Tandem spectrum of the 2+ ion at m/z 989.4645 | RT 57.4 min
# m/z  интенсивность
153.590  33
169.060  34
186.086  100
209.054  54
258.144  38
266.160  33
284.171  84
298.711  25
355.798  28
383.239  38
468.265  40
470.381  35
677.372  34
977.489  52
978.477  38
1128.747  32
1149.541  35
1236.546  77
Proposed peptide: GQEASGIVSGDGDQFFVHK
How sure: good
Other possibilities: none
Modified residues: none | Calculated monoisotopic mass: 1976.9228 Da | Precursor error: -4.2 ppm | Explained intensity: 65% | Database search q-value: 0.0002 | Protein: Amidophosphoribosyltransferase (purF, A0A0K2GAX0) | Taxon: Nitrospira moscoviensis | Precursor neutral mass: 1976.914 Da | Order taken from the database: G1-Q2, E3-V8, G10-D11, G12-Q14, H18-K19
Ions assigned:
b2-NH3+ 169.060
b2+ 186.086
internal SGI 258.144
y2-H2O+ 266.160
y2+ 284.171
y3+ 383.239
y5+ 677.372
y8+ 977.489
y10+ 1149.541
y11+ 1236.546

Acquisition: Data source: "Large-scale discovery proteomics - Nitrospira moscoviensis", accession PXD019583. Organism: Nitrospira moscoviensis. Sample details: run type: fraction series; strain: M-1; genome: NZ_CP011801.1; material: cells; medium: NOB mineral salts medium with nitrite; setting: membrane bioreactor, steady state; extract: soluble protein fraction, high pH reversed-phase fractionated; fraction: high pH fraction 3. enzyme=trypsin. The measurements were made on Q Exactive.